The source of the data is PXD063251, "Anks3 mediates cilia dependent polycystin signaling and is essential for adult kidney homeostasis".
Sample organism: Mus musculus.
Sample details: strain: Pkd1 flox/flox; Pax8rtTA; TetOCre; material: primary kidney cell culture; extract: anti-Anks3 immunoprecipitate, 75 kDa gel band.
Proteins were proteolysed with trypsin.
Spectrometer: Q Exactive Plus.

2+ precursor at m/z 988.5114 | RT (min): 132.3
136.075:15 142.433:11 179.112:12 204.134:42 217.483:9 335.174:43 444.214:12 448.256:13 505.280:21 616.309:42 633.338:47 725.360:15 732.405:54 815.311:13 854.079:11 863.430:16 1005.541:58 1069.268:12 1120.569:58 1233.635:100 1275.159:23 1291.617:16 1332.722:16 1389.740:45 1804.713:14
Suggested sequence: ALSGGGGSGVLDSSVVQGLMGK
P(correct): 99%
Modifications: none
Molecular formula: C82H142N24O30S
Theoretical neutral mass: 1975.0044 Da
Share of listed intensity explained: 63%
Bonds covered: 10 of 21
Protein: Laminin subunit gamma-2 (Lamc2, G5E874)
Protein positions: 799-820
Neutral mass: 1975.008 Da
Order taken from the database: A1-S8, V10-L11, S13-V15, G21-K22
Labelled peaks: 1120.569 [y(11)+], 1005.541 [y(10)+], 732.405 [y(7)+], 633.338 [y(6)+], 1389.740 [y(14)+], 335.174 [y(3)+], 204.134 [y(2)+], 616.309 [y(6)-NH3+], 505.280 [y(5)+], 1332.722 [y(13)+], 725.360 [b(10)-H2O+], 448.256 [y(4)+]